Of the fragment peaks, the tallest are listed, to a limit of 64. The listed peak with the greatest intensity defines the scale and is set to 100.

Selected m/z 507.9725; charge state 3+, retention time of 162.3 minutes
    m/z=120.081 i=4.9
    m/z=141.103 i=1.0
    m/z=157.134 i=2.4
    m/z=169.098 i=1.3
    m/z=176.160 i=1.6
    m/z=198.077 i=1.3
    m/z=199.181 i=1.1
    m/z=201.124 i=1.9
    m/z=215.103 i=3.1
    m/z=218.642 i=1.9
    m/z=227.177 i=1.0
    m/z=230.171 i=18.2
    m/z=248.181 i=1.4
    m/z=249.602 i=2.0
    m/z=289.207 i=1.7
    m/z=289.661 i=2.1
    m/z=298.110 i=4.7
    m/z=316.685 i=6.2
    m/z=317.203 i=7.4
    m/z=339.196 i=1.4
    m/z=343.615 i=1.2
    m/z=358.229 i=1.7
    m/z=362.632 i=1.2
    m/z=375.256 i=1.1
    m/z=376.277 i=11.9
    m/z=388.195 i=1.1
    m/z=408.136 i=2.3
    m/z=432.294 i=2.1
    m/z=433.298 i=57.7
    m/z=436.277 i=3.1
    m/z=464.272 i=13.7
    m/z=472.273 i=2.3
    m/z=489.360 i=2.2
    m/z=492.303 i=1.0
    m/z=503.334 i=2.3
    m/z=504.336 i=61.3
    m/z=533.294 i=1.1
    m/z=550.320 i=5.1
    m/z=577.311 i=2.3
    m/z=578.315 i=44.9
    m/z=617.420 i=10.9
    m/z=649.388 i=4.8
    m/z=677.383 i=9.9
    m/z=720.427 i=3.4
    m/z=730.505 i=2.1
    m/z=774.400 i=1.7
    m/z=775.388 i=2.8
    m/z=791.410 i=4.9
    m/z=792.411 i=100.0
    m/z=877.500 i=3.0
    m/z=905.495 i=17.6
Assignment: [+229.1629]-SFNVDLLAGK[+229.1629] [0.99]
Modified residues: a TMT 6/10/11-plex tag on the N-terminus and a TMT 6/10/11-plex tag on K10; Calculated mass: 1520.8968 Da; Mass error: -0.8 ppm; Intensity explained: 87%; Bond coverage: 9 of 9; Protein match: Galectin-8 (LGALS8, O00214); Measured neutral mass: 1520.896 Da; Residues the ladder does not order: none
Peak labels:
120.081  immonium F
199.181  int LL-CO
215.103  int VD
227.177  int LL
230.171  cleaved tag
289.207  a1
317.203  b1
376.277  y1
433.298  y2
436.277  a2
464.272  b2
504.336  y3
550.320  a3
578.315  b3
617.420  y4
649.388  a4
677.383  b4
730.505  y5
774.400  b5-H2O
775.388  b5-NH3
792.411  b5
877.500  a6
905.495  b6

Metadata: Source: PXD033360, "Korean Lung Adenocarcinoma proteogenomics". Sample species: Homo sapiens. Proteolysis: trypsin. Fragment spectra were generated by HCD and measured on Q Exactive.